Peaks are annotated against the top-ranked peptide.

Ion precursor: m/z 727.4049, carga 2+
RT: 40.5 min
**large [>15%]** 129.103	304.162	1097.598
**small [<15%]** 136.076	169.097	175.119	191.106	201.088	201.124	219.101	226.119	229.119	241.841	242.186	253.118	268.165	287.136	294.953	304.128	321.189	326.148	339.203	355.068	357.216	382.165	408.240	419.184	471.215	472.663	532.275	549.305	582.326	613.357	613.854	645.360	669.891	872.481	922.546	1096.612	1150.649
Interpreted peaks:
y1 +R: 175.119
y2 +E: 304.162
y3 +N[+0.9840]: 419.184
y4 +I: 532.275
y5 +L: 645.360
y7 +NL: 872.481
y9 +PQ: 1097.598
y9 2+: 549.305
y10 2+ +K: 613.357
y11 2+ +L: 669.891
b2 +DL: 229.119
b3 +K: 357.216
b5 +PQ: 582.326
b8 +NLL: 922.546
b10 +IN[+0.9840]: 1150.649
y2-NH3: 287.136
b3-H2O: 339.203
a2: 201.124
int PQ: 226.119
int LK: 242.186
Ranking:
  DLKPQNLLIN[+0.9840]ER | 99%
Mods: deamidation on N10; Elemental formula: C63H108N18O21; Calculated mass: 1452.7936 Da; Mass error: +1.1 ppm; Bond coverage: 9 of 11; Measured neutral mass: 1452.795 Da; Residues whose order the peaks leave open: P4-Q5, N6-L7

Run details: The biological source of the sample is Homo sapiens. Digested with trypsin. Method used for fragmentation: HCD.